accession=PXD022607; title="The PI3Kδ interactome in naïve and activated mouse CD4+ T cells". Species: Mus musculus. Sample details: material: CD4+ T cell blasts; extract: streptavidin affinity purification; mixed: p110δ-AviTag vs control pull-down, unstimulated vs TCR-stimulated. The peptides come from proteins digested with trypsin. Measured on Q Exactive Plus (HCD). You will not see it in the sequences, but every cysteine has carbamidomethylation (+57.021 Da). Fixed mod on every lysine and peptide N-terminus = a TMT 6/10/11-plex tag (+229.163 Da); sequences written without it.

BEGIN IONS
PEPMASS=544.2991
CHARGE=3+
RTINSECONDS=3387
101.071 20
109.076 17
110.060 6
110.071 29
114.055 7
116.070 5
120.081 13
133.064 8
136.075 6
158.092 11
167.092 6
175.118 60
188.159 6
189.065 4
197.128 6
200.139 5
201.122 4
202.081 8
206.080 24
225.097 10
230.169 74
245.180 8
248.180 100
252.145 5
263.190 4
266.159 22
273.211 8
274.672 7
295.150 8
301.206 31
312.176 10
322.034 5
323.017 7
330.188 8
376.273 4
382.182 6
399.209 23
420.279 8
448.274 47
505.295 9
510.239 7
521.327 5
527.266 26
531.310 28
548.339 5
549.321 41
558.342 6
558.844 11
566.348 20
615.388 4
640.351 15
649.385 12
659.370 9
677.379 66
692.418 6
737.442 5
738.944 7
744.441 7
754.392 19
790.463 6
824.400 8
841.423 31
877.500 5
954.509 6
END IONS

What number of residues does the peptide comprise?
Number of residues: 12.

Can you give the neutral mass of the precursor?
The value is 1629.875 Da, the product of (m/z − 1.00728) and 3.

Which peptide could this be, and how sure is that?
AFTQLSNLQSHR [high]

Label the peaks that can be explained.
230.169 [intact tag], 677.379 [b4], 175.118 [y1], 448.274 [b2], 549.321 [b3], 841.423 [y7], 301.206 [b1], 110.071 [immonium H], 531.310 [b3-H2O], 527.266 [y4], 399.209 [y3], 101.071 [immonium Q], 754.392 [y6], 640.351 [y5], 120.081 [immonium F], 649.385 [a4], 158.092 [y1-NH3], 225.097 [internal SH], 312.176 [y2], 659.370 [b4-H2O], 824.400 [y7-NH3], 295.150 [y2-NH3], 202.081 [internal SN], 420.279 [a2], 273.211 [a1], 510.239 [y4-NH3], 790.463 [b5], 954.509 [y8], 382.182 [y3-NH3], 521.327 [a3], 877.500 [b6], 201.122 [internal LS]

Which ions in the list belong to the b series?
b1, b2, b3, b4, b5 and b6.

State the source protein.
Zinc finger protein 384 (Zfp384, Q3U1E7), residues 463 to 474.